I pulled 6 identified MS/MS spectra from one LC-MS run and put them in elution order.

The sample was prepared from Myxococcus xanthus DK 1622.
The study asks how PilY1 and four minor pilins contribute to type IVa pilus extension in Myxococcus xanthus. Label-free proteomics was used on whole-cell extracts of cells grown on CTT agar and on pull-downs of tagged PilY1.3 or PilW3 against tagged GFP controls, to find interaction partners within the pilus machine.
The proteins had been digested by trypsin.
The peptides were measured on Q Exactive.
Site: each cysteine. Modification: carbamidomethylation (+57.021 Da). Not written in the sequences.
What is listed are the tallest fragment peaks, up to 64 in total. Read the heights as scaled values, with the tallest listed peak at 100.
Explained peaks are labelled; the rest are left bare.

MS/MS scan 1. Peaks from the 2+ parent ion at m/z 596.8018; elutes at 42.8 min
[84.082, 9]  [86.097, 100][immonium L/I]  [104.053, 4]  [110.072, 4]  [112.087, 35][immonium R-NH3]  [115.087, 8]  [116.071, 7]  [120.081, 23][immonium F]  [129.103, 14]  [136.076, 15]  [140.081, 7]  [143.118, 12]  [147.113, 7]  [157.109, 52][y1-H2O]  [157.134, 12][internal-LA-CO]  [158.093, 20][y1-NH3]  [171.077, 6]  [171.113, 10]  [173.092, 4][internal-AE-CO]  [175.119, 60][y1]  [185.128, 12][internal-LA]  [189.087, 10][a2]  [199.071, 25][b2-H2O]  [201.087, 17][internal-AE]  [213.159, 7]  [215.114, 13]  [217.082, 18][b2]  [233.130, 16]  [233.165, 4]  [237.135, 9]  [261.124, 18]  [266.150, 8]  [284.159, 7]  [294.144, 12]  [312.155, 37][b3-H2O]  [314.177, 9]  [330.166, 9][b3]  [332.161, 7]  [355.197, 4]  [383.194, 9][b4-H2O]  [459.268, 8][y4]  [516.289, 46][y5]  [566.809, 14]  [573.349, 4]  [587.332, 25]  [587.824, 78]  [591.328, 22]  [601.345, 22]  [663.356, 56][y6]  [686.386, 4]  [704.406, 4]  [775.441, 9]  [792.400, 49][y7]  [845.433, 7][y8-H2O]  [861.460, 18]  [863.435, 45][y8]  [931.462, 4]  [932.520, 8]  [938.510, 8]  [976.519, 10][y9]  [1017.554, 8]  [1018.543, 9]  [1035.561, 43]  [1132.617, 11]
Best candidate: ESLAEFGGVQR
Posterior probability: 0.99
Alternative assignments: nothing close

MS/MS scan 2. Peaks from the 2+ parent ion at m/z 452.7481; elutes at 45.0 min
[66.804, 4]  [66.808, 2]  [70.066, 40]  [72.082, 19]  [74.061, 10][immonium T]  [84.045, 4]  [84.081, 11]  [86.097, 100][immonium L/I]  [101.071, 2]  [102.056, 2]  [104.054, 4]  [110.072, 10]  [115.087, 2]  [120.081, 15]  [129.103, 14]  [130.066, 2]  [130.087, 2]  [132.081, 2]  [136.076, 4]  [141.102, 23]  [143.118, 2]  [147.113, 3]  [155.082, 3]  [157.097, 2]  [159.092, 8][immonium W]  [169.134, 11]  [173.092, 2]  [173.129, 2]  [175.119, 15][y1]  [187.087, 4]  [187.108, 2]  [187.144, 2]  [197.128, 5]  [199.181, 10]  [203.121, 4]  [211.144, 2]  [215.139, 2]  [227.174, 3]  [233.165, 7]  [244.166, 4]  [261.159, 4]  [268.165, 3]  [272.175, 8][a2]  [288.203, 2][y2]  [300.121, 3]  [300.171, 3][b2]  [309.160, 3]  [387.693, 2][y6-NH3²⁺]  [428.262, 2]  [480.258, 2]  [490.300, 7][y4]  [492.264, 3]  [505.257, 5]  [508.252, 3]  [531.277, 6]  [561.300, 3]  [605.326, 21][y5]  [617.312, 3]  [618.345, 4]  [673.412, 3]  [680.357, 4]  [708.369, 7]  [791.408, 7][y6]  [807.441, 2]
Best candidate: LWDTTLR
Posterior probability: 0.98
Alternative assignments: nothing close

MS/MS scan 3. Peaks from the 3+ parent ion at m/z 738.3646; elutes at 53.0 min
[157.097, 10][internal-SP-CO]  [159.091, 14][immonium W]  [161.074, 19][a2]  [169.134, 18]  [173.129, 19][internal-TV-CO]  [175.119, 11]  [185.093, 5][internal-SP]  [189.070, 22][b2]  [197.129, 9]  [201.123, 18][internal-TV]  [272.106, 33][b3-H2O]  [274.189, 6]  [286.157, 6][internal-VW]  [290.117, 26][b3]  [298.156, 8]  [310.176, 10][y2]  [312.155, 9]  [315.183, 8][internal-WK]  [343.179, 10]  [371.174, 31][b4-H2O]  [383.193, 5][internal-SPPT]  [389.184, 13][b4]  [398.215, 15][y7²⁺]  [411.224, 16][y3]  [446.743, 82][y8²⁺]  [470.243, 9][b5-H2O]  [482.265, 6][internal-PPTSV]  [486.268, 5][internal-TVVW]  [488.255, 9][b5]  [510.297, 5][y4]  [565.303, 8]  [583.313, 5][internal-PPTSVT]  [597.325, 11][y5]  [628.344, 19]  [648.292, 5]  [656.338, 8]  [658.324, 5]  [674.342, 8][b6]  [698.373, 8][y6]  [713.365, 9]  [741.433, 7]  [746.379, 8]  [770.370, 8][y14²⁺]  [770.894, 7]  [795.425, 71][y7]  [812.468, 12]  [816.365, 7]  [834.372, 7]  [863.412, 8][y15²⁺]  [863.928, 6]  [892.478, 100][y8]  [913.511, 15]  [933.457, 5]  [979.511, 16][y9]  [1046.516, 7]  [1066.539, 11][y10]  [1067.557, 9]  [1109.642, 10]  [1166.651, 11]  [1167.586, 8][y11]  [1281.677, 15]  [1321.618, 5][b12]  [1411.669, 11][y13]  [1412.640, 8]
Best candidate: GMTVVWKDETSSPPTSVTYK
Posterior probability: 0.99
Alternative assignments: nothing close

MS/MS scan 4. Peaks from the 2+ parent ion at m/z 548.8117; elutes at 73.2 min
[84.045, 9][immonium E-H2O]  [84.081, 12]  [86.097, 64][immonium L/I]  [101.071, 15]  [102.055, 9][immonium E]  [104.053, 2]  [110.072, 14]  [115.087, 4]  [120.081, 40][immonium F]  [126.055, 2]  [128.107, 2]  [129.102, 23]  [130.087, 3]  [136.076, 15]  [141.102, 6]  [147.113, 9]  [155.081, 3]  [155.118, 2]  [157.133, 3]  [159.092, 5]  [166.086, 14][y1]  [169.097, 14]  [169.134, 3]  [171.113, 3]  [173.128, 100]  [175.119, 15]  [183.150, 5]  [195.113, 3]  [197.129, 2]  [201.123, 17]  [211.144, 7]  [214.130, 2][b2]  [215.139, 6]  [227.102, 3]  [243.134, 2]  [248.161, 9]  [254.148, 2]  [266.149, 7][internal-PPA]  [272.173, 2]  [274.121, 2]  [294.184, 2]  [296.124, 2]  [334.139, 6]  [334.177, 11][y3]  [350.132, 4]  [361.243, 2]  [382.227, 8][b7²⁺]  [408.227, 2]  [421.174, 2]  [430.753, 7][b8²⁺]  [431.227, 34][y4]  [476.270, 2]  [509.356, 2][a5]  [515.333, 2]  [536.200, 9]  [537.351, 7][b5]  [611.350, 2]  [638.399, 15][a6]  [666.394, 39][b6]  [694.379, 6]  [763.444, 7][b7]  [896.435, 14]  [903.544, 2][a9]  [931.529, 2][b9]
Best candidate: GRLPLEPPAF
Posterior probability: 0.99
Alternative assignments: nothing close

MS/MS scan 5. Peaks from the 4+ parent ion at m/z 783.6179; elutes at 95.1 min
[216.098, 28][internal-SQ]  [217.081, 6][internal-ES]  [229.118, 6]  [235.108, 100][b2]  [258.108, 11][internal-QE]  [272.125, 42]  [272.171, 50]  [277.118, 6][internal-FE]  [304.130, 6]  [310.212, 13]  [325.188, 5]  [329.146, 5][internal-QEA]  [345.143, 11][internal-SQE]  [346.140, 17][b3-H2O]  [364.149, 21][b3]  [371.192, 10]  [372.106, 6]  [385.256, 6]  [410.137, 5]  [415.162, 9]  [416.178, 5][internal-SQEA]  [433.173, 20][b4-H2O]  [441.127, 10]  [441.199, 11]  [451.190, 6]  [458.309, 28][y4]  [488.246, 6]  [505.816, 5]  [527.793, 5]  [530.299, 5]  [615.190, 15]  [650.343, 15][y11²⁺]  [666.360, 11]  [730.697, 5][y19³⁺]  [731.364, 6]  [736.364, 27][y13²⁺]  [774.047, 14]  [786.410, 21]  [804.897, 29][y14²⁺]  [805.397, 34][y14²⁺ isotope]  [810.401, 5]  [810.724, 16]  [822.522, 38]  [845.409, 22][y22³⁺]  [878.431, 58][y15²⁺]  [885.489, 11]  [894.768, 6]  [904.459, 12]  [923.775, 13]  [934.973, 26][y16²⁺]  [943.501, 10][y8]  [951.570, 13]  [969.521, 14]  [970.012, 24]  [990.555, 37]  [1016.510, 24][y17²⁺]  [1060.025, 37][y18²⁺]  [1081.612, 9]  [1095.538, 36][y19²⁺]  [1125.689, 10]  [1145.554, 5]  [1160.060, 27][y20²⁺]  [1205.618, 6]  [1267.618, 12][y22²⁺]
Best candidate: SFESFSQEASYIFHGDAERPWSDVALR
Posterior probability: 0.99
Alternative assignments: nothing close

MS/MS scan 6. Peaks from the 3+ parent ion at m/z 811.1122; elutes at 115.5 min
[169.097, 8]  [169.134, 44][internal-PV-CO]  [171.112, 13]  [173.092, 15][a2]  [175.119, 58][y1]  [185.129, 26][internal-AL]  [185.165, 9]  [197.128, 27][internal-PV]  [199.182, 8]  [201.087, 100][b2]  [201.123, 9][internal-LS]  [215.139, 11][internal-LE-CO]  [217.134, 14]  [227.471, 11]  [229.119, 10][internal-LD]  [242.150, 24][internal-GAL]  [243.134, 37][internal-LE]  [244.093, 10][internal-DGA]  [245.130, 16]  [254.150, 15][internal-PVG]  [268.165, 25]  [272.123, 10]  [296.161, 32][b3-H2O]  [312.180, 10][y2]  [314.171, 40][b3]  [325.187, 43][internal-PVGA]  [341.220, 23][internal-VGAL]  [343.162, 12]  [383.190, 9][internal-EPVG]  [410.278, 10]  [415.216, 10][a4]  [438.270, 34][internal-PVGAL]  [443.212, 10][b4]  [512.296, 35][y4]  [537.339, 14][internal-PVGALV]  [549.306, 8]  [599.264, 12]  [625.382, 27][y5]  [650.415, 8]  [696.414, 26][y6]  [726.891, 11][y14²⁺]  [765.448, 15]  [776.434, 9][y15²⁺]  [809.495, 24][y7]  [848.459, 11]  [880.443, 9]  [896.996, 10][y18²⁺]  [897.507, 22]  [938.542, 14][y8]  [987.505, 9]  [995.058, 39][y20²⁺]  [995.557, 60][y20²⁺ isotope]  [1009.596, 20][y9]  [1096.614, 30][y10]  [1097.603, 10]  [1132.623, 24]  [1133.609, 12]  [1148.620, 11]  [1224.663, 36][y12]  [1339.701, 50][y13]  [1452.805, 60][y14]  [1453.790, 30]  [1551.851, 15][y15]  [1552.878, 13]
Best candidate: EALEPVGALVLDGASAELALSLHR
Posterior probability: 0.99
Alternative assignments: nothing close